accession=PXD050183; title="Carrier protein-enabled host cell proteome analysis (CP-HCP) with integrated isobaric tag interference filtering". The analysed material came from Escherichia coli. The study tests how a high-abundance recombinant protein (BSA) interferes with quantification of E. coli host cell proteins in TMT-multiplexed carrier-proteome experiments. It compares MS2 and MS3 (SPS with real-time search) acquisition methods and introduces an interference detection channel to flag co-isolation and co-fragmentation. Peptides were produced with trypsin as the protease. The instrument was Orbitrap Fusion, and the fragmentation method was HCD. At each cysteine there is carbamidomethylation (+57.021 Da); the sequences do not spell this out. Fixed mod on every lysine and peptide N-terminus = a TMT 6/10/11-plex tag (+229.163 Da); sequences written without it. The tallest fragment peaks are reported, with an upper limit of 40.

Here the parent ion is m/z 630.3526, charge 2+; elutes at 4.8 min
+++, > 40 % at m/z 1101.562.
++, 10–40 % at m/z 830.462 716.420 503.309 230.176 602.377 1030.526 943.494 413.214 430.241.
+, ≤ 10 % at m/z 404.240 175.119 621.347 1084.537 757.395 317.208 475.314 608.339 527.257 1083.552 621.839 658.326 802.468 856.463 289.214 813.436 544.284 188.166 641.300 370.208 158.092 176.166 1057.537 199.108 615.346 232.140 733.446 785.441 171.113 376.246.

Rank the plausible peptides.
- SSVVNNPTGR (prob. 99%)

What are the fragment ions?
175.12 (y1), 232.14 (y2), 430.24 (y4), 544.28 (y5), 658.33 (y6), 757.40 (y7), 856.46 (y8), 943.49 (y9), 602.38 (b4), 716.42 (b5), 830.46 (b6), 158.09 (y1-NH3), 413.21 (y4-NH3), 527.26 (y5-NH3), 641.30 (y6-NH3), 813.44 (b6-NH3), 621.35 (parent-H2O 2+), 621.84 (parent-NH3 2+), 171.11 (int PT-CO), 199.11 (int PT)